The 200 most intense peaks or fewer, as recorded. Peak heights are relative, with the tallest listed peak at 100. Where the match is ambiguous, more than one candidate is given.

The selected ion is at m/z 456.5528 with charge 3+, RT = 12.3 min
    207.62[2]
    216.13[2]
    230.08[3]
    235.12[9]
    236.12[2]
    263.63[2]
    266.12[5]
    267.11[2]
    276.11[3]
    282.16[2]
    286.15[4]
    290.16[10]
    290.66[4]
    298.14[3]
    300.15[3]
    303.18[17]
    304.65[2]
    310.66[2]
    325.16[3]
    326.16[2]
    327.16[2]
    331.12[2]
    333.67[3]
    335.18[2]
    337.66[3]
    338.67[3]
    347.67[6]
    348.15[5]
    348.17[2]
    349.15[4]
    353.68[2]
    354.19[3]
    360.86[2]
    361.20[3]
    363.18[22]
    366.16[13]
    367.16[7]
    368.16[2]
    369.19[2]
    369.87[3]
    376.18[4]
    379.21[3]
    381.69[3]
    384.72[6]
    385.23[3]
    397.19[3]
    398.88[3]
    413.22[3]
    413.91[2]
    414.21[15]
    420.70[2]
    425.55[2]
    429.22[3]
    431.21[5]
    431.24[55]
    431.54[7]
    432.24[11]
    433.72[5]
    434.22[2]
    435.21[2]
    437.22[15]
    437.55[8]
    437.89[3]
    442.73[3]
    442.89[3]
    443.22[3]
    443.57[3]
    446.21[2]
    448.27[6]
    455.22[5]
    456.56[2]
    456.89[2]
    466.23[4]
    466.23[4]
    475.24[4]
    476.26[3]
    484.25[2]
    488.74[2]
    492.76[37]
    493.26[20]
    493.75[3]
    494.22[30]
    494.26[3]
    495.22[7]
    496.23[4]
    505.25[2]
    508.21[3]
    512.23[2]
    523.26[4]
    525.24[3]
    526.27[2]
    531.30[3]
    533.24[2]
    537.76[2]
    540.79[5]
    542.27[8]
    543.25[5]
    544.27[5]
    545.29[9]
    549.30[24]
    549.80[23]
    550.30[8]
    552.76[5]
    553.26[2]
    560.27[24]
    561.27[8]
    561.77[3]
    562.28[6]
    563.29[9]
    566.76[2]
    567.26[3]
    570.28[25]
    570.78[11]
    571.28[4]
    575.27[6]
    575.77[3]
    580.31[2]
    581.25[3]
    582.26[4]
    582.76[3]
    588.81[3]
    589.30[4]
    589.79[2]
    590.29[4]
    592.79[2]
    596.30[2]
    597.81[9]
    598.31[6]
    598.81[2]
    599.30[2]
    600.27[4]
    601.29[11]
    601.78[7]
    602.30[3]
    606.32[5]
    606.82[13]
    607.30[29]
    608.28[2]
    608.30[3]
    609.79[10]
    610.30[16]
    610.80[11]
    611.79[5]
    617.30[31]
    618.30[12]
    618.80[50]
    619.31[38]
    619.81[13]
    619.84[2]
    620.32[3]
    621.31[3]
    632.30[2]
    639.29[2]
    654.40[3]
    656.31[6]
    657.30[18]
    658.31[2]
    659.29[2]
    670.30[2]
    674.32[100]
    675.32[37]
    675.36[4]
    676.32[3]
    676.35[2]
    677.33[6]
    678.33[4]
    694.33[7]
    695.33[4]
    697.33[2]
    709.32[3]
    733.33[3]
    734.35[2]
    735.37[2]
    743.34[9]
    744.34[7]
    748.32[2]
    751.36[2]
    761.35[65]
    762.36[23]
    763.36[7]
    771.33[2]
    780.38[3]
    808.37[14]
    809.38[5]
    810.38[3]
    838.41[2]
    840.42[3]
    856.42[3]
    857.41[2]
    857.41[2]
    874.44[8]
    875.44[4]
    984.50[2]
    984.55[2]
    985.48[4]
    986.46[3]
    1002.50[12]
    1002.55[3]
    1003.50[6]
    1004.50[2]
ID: MPHQLSGGEQQR
Confidence in the match: confident, 99%
Competing matches: n/a
Formula: C55H90N20O19S | Monoisotopic mass: 1366.6412 Da | Bond coverage: 10 of 11 | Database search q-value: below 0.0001
Labelled peaks:
ion	m/z
y2	303.18
y3	431.24
y4	560.27
y5	617.30
y6	674.32
y6++	337.66
y7	761.35
y8	874.44
y9	1002.50
y10++	570.28
y11++	618.80
b3	366.16
b4	494.22
b5	607.30
b6	694.33
b6++	347.67
b7	751.36
b7++	376.18
b8	808.37
b10++	533.24
y2-NH3	286.15
y3-H2O	413.22
y3-NH3	414.21
y4-H2O	542.27
y4-NH3	543.25
y5-H2O	599.30
y5-NH3	600.27
y5-H2O++	300.15
y6-H2O	656.31
y6-NH3	657.30
y7-H2O	743.34
y8-H2O	856.42
y8-NH3	857.41
y9-NH3	985.48
y11-H2O++	609.79
y11-NH3++	610.30
b3-H2O	348.15
b6-H2O++	338.67
b7-H2O	733.33
a8	780.38
parent+++	456.56
int. HQ	266.12
int. SGGE	331.12
int. PHQ	363.18
int. HQL	379.21
int. PHQL	476.26
int. PHQLS	563.29
int. PHQLSG	620.32
b6++ isotope	348.17
b3 isotope	367.16
y3 isotope	432.24
parent+++ isotope	456.89
y4 isotope	561.27
y10++ isotope	570.78
b5 isotope	608.30
y11-NH3++ isotope	610.80
y5 isotope	618.30
y11++ isotope	619.31
y11++ 2nd isotope	619.81
y6 isotope	675.32
y6 2nd isotope	676.32
b6 isotope	695.33
y7-H2O isotope	744.34
y7 isotope	762.36
y7 2nd isotope	763.36
b8 isotope	809.38
b8 2nd isotope	810.38
y8 isotope	875.44
y9 isotope	1003.50
y9 2nd isotope	1004.50

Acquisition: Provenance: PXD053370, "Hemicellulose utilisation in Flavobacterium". The sample was taken from Flavobacterium sp. F52. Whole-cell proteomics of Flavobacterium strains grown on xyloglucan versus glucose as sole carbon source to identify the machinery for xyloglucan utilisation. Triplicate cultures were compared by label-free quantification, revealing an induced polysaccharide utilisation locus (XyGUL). Proteolysis was carried out with trypsin. Recorded on Orbitrap Fusion.